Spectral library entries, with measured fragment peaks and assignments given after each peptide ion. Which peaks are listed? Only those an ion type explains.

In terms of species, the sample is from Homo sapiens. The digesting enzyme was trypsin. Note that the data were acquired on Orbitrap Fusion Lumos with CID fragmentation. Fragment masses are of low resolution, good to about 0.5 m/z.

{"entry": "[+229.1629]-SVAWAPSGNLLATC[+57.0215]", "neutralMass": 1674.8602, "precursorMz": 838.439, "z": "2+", "mass": [280.12,333.10,351.14,416.30,446.20,464.23,487.23,577.38,673.39,726.50,744.43,748.46,817.37,829.42,914.43,932.43,933.47,1003.47,1004.32,1099.52,1189.47,1212.60,1260.58,1325.65,1326.64,1396.67,1397.63,1497.80], "rel": [15,7,10,5,4,4,9,4,50,3,100,4,4,66,6,74,4,41,3,7,10,17,4,56,3,57,5,7], "annotation": ["y2","y3-18","y3","b2","y4-18","y4","b3","y5","b4","b5-18","b5","y7","y8-18","precursor-18^2","y9-18","y9","y9+i","y10","y10+i","b9","y11","b10","y12","b11","b11+i","b12","b12+i","b13"]}
Match confidence: 0.99